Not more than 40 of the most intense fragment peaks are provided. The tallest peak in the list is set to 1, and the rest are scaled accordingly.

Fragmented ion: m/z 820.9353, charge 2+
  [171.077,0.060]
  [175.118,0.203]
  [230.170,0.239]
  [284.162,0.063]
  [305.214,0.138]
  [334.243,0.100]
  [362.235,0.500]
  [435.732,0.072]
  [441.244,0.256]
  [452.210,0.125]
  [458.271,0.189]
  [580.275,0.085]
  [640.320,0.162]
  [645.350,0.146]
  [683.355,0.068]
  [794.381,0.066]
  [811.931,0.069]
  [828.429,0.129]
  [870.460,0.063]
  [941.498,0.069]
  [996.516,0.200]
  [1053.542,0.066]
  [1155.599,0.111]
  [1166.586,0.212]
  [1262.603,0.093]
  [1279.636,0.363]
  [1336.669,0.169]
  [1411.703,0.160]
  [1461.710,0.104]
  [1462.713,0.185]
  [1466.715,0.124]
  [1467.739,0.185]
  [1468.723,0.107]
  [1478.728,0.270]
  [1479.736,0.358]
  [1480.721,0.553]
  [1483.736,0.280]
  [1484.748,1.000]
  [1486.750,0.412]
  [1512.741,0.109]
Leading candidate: (tmtpro)-GP(ox)P(ox)GPAGANGAP(ox)GLR
Probability correct: 75%
Labelled peaks:
  [171.077,0.060] <?>
  [175.118,0.203] <y1>
  [230.170,0.239] <?>
  [284.162,0.063] <?>
  [305.214,0.138] <intact tag>
  [334.243,0.100] <a1>
  [362.235,0.500] <b1>
  [435.732,0.072] <?>
  [441.244,0.256] <y4-NH3>
  [452.210,0.125] <P(ox)P(ox)GPA internal>
  [458.271,0.189] <y4>
  [580.275,0.085] <?>
  [640.320,0.162] <y14 2+>
  [645.350,0.146] <b4>
  [683.355,0.068] <?>
  [794.381,0.066] <?>
  [811.931,0.069] <p-H2O 2+>
  [828.429,0.129] <y9>
  [870.460,0.063] <b7>
  [941.498,0.069] <b8>
  [996.516,0.200] <y11>
  [1053.542,0.066] <y12>
  [1155.599,0.111] <?>
  [1166.586,0.212] <y13>
  [1262.603,0.093] <y14-NH3>
  [1279.636,0.363] <y14>
  [1336.669,0.169] <?>
  [1411.703,0.160] <?>
  [1461.710,0.104] <?>
  [1462.713,0.185] <?>
  [1466.715,0.124] <?>
  [1467.739,0.185] <?>
  [1468.723,0.107] <?>
  [1478.728,0.270] <?>
  [1479.736,0.358] <?>
  [1480.721,0.553] <?>
  [1483.736,0.280] <?>
  [1484.748,1.000] <?>
  [1486.750,0.412] <?>
  [1512.741,0.109] <?>

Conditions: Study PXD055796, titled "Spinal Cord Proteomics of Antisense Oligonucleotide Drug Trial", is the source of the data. The analysed material came from Homo sapiens. Urea lysis, LysC/trypsin digestion, HLB desalting, TMT labelling with a pooled internal standard per batch, high-pH reversed-phase offline fractionation, nano C18 180-min gradient, data-dependent HCD MS/MS on Orbitrap Astral. Experimental condition: run type: fraction series; material: spinal cord tissue; extract: high-pH reversed-phase peptide fraction; fraction: 62. Proteins were digested with trypsin. Data were collected with HCD fragmentation on Orbitrap Astral.